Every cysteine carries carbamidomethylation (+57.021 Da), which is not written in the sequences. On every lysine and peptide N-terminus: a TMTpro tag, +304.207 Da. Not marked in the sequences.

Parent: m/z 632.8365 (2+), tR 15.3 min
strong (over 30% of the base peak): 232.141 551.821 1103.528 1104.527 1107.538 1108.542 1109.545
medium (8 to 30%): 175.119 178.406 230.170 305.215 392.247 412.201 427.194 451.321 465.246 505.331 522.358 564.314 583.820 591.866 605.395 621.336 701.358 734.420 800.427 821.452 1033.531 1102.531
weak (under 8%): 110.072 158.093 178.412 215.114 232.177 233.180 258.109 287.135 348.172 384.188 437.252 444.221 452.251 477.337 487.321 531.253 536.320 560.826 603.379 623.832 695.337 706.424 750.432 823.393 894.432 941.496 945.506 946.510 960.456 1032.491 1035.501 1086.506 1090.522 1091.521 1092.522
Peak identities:
ion	m/z
y2	232.141
b7	1033.531
b5	821.452
b1	465.246
b4	734.420
b3	621.336
y1	175.119
y4-NH3	427.194
tag ion	305.215
y8	800.427
y7	701.358
b2	564.314
y4	444.221
a4	706.424
y1-NH3	158.093
y5	531.253
y2-NH3	215.114
a2	536.320
p-H2O²⁺	623.832
a1	437.252
Sequence: CVGLSPDGR
Posterior probability: 99%
Mods: only the fixed ones
Chemical formula: C46[13C]7H90N14[15N]2O17S
Monoisotopic mass: 1263.6566 Da
Intensity explained: 33%
Backbone bonds with an ion: 7 of 8
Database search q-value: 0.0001
Protein: Periodic tryptophan protein 2 homolog (PWP2, Q15269)
Residues: 60-68
Residues whose order the peaks leave open: P6-D7

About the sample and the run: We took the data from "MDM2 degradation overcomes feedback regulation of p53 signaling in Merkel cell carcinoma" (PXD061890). Taxonomy: Homo sapiens. The protease used was trypsin. Acquisition: HCD on Orbitrap Fusion Lumos.